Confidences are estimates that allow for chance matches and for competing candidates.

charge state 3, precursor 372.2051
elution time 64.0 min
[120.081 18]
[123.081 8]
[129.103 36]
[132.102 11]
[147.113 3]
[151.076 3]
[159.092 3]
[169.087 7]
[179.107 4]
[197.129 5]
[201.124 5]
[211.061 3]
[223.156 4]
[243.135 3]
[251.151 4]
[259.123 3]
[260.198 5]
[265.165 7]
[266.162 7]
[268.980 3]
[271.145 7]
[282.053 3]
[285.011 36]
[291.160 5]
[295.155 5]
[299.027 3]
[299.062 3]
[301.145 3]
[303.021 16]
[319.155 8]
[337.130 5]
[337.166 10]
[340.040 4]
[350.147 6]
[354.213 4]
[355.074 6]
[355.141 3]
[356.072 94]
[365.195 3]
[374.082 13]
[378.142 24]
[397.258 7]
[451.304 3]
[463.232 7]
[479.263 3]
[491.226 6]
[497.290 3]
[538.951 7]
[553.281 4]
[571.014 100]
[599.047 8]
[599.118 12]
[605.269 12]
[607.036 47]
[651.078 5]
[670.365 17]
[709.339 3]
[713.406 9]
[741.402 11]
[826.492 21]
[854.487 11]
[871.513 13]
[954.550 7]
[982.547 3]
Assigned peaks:
y1	132.102
y2	260.198
a3	350.147
b3	378.142
y3	397.258
a4	463.232
b4	491.226
b5	605.269
Interpretation: [Gln->pyro-Glu]-QEHINIHKL
ID confidence: 0.90
Formula: C50H79N15O14; Theoretical neutral mass: 1113.5931 Da; Mass error: +0.3 ppm; Explained intensity: 11%; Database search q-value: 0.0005; Organism: Homo sapiens; Measured neutral mass: 1113.593 Da

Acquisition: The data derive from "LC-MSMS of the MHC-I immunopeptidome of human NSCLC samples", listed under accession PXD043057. The analysed material came from Homo sapiens. No protease step here; the peptides were measured undigested. Measured on orbitrap.